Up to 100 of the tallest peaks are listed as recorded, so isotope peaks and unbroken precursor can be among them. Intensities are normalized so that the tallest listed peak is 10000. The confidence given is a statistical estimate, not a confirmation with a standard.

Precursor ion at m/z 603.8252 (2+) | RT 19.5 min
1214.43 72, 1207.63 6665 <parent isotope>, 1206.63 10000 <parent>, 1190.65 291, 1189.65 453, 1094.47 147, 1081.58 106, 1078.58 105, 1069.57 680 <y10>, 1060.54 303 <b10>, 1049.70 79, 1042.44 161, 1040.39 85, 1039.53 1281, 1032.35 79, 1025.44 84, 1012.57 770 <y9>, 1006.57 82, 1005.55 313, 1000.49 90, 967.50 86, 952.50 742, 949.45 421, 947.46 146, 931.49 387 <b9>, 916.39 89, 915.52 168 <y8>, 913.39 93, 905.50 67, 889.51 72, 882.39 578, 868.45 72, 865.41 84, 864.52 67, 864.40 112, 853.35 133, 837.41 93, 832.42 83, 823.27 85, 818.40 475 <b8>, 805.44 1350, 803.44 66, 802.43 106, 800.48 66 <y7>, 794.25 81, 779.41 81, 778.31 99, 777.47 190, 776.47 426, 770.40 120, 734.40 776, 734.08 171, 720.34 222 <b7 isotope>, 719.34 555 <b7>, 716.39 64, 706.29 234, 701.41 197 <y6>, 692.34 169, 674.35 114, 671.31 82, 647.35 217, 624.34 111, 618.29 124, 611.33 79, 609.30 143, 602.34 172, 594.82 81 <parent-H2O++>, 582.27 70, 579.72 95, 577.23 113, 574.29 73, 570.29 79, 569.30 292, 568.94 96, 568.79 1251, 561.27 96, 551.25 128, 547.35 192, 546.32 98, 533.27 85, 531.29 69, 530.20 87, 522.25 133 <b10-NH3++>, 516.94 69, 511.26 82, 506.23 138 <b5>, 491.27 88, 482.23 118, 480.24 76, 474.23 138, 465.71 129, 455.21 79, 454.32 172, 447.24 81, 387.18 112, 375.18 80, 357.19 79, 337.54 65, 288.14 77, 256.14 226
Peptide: HGPDVVNVLEK [90%]
PTMs: none | Formula: C53H87N15O17 | Matched intensity: 57% | Bond coverage: 9 of 10 | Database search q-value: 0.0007 | From protein: ABC transporter domain-containing protein (PDIGIT_LOCUS12746, A0A9W4UP63) | Position in protein: 386-396 | Taxon: Periconia digitata | Cleavage: one end was not made by the enzyme | Residues the ladder does not order: V6-N7

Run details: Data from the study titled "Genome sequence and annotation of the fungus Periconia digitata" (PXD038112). The origin of the sample is Periconia digitata. Recorded for this sample: strain: Y3 (CNCM I-4278); material: mycelium. The proteins underwent trypsin digestion. Analysis was carried out on timsTOF Pro.